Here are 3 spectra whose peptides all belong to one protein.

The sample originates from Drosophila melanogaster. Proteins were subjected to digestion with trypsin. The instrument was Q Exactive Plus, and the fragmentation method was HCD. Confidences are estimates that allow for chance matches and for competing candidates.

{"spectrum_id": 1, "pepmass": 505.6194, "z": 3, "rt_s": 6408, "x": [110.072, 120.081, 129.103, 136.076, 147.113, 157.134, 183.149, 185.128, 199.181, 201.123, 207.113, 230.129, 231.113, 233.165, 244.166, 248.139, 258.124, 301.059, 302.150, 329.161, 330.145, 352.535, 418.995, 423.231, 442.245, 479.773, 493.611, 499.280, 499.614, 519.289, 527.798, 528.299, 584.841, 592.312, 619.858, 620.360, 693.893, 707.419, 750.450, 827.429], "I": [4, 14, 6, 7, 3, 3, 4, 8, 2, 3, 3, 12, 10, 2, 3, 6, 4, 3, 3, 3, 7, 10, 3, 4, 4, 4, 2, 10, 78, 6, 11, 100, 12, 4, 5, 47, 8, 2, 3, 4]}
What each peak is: immonium F at 120.081 | immonium Y at 136.076 | y1 at 185.128 | internal IS at 201.123 | a2 at 248.139 | b2-H2O at 258.124 | b3-H2O at 329.161 | b3-NH3 at 330.145 | y6 2+ at 423.231 | b4-H2O at 442.245 | y7 2+ at 479.773 | prec-H2O 3+ at 499.614 | y8-H2O 2+ at 519.289 | y8 2+ at 528.299 | y9 2+ at 584.841 | y4 at 592.312 | y10 2+ at 620.360 | y11 2+ at 693.893
Candidate: QFALPISR[Label:13C(6)15N(4)]PYFR[Label:13C(6)15N(4)]
Est. probability: 0.99

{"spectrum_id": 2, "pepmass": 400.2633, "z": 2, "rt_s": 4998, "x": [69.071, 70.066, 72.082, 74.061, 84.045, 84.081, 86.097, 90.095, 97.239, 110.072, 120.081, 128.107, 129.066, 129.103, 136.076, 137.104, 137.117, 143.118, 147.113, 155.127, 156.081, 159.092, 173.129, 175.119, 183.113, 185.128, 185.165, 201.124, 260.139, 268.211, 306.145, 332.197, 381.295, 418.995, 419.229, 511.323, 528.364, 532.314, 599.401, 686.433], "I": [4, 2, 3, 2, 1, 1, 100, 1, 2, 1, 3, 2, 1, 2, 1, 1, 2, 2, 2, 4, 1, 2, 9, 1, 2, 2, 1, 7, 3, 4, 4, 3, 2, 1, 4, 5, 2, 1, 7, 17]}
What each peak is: immonium L/I at 86.097 | immonium F at 120.081 | y1-H2O at 137.117 | y1 at 155.127 | a2 at 173.129 | b2-H2O at 183.113 | b2 at 201.124 | y2 at 268.211 | internal SAF at 306.145 | internal AFL at 332.197 | y3 at 381.295 | b4 at 419.229 | y4 at 528.364 | b5 at 532.314 | y5 at 599.401 | y6 at 686.433
Candidate: ISAFLLK[Label:13C(6)15N(2)]
Est. probability: 0.99

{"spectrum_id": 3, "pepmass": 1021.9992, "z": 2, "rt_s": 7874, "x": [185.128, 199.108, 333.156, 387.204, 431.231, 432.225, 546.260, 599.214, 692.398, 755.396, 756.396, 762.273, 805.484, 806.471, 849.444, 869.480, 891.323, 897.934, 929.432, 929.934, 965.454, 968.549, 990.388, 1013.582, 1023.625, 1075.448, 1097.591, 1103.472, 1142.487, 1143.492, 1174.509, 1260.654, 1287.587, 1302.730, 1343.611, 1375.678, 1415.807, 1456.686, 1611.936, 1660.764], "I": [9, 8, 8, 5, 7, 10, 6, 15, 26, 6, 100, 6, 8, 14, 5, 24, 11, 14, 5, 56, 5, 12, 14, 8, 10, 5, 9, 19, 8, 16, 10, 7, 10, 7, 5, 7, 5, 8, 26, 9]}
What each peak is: b2 at 185.128 | internal PT at 199.108 | y3 at 431.231 | y4 at 546.260 | internal PTGC[Nethylmaleimide]D at 599.214 | y6-CH4SO at 692.398 | y6 at 756.396 | internal PTGC[Nethylmaleimide]DY at 762.273 | y7-CH4SO at 805.484 | y7 at 869.480 | y15-CH4SO 2+ at 897.934 | y15 2+ at 929.934 | y16 2+ at 965.454 | y8 at 968.549 | b9 at 1075.448 | y9 at 1097.591 | b10 at 1174.509 | y10 at 1260.654 | b11 at 1287.587 | y11 at 1375.678 | y13 at 1660.764
Candidate: LAPTGC[Nethylmaleimide]DYEVIPIDVM[Oxidation]R[Label:13C(6)15N(4)]
Est. probability: 0.99

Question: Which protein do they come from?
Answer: Probable Ufm1-specific protease 2 (Ufsp2, Q9VUR0).

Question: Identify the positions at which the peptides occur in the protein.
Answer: ISAFLLK (7-13), LAPTGCDYEVIPIDVMR (231-247), QFALPISRPYFR (369-380).

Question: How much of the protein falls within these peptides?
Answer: That is 36 of 607 residues, so 6%.